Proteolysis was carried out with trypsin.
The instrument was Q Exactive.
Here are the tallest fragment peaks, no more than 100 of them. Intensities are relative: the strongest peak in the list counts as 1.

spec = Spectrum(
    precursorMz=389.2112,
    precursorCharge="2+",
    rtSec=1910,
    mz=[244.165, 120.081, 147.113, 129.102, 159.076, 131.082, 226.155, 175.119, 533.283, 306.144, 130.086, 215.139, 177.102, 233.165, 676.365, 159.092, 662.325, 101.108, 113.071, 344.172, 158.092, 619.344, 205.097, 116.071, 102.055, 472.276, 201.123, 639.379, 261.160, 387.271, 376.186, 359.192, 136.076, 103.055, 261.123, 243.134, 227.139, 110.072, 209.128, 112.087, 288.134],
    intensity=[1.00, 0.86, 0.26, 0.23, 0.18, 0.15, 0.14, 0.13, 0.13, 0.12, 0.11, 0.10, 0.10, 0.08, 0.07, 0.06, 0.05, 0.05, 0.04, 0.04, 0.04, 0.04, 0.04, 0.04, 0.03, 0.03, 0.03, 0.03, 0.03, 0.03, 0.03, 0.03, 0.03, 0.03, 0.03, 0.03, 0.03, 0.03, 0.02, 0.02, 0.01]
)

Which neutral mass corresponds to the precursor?
776.408 Da, the result of (m/z minus 1.00728) times 2.

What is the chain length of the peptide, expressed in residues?
The peptide has 7 residues.

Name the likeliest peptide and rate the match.
#1 TGFIDPK (99%)

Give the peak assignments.
147.113 = y1; 244.165 = y2; 359.192 = y3; 472.276 = y4; 619.344 = y5; 676.365 = y6; 159.076 = b2; 306.144 = b3; 129.102 = y1-H2O; 130.086 = y1-NH3; 226.155 = y2-H2O; 227.139 = y2-NH3; 288.134 = b3-H2O; 131.082 = a2; 177.102 = internal GF-CO; 205.097 = internal GF; 233.165 = internal FI-CO; 261.160 = internal FI; 376.186 = internal FID; 101.108 = immonium K; 120.081 = immonium F

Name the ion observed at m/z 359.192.
Ion: y3. m/z: 359.192. Corresponds to the last 3 residues (DPK), charge 1+.

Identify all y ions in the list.
y1, y2, y3, y4, y5 and y6.

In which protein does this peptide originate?
peptidylprolyl isomerase (Q54759), residues 250 to 256 (shared; other genes: 1).